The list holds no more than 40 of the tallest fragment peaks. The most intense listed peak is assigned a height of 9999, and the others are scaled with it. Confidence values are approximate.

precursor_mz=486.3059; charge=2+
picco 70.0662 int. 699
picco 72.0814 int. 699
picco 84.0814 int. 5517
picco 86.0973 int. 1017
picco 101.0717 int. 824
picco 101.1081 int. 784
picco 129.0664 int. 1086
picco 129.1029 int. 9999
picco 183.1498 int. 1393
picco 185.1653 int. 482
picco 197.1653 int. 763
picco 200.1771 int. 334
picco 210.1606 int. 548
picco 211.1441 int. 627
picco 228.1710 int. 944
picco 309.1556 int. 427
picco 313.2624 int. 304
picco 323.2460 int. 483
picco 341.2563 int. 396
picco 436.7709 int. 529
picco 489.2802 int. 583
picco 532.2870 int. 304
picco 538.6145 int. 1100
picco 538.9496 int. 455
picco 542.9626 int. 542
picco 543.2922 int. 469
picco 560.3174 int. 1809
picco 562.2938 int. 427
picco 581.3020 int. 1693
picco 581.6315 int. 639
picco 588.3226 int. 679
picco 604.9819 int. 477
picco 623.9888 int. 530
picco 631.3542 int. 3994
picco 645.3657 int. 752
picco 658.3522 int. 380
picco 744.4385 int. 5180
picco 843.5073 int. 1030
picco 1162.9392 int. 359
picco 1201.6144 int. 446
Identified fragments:
489.28  y4
560.32  y5 +A
631.35  y6 +A
744.44  y7 +I
843.51  y8 +V
228.17  b2 +KV
341.26  b3 +I
543.29  y5-NH3
210.16  b2-H2O
211.14  b2-NH3
323.25  b3-H2O
101.11  a1
200.18  a2
313.26  a3
72.08  immonium V
84.08  immonium K-NH3
86.10  immonium L/I
Potential peptides:
#1 KVIAATNRV | very high
Mods: none | Elemental formula: C42H78N14O12 | Calculated monoisotopic mass: 970.5924 Da | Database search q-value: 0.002 | Organism: Homo sapiens

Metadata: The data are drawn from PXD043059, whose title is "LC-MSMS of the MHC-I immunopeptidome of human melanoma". The sample originates from Homo sapiens. Recorded for this sample: extract: MHC class I immunoprecipitated peptides. No protease digestion was performed before the peptides were measured. Instrument = orbitrap.